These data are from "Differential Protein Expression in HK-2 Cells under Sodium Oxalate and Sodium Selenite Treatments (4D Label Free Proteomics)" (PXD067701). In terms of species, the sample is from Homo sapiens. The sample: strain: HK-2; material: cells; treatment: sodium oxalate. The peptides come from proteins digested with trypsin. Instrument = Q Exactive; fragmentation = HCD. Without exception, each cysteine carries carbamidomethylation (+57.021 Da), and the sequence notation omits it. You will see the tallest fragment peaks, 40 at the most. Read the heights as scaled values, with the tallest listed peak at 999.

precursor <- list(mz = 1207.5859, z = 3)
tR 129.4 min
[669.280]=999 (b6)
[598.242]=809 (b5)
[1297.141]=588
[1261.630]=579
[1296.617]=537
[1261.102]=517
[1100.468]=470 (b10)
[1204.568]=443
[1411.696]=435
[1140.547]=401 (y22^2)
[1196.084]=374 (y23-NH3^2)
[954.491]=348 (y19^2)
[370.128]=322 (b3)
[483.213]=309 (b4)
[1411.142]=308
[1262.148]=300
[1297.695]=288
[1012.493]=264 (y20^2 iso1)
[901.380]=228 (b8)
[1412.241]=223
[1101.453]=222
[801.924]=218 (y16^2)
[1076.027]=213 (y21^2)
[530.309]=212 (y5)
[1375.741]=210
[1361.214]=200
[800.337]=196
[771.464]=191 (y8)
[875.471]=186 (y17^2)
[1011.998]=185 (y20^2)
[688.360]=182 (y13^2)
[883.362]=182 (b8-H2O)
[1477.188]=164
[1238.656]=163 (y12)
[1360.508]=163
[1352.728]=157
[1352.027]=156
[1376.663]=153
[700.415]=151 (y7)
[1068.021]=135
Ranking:
1. [-17.0265]-QEELDAMTQALQEQDSAFGAVHAQMHAAVGQLGR, probable
PTMs: cyclisation to pyroglutamate on the N-terminus; Molecular formula: C152H238N46O53S2; Calculated monoisotopic mass: 3619.6784 Da; Matched intensity: 52%; Backbone bonds with an ion: 17 of 33; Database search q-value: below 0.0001; Measured neutral mass: 3619.736 Da; Residues whose order the peaks leave open: Q1-E3, M7-T8, Q9-A10, L11-Q12, S16-A17, G19-V21, A23-H26, A28-V29, G30-R34